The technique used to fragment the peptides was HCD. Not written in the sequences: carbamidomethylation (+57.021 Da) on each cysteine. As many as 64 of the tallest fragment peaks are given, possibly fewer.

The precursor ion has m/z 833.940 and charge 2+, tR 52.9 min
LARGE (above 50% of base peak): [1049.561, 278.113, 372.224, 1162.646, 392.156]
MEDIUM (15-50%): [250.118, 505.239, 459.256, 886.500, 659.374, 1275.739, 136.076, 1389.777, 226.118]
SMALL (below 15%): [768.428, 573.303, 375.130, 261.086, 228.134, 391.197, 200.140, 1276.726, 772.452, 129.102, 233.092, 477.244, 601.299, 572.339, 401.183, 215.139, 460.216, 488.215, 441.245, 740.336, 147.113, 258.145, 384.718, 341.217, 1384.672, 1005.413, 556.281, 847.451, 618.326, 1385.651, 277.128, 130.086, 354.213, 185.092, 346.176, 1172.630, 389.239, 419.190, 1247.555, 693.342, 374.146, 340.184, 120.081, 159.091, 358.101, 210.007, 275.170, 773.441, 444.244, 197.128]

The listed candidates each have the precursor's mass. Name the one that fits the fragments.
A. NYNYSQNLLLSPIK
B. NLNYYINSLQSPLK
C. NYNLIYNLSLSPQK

Candidate C, NYNLIYNLSLSPQK.

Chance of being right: 99%
Identified fragments: 1049.561 [y9] | 278.113 [b2] | 372.224 [y3] | 1162.646 [y10] | 392.156 [b3] | 250.118 [a2] | 505.239 [b4] | 459.256 [y4] | 886.500 [y8] | 659.374 [y6] | 1275.739 [y11] | 136.076 [imm(Y)] | 1389.777 [y12] | 226.118 [PQ internal] | 375.130 [b3-NH3] | 261.086 [b2-NH3] | 228.134 [NL internal] | 391.197 [YNL internal] | 200.140 [NL-CO internal] | 772.452 [y7] | 129.102 [y1-H2O] | 477.244 [a4] | 601.299 [b5-NH3] | 572.339 [y5] | 488.215 [b4-NH3] | 441.245 [y4-H2O] | 147.113 [y1] | 258.145 [y2-NH3] | 341.217 [NLI internal] | 618.326 [b5] | 130.086 [y1-NH3] | 354.213 [y3-H2O] | 185.092 [SP internal] | 374.146 [b3-H2O] | 275.170 [y2]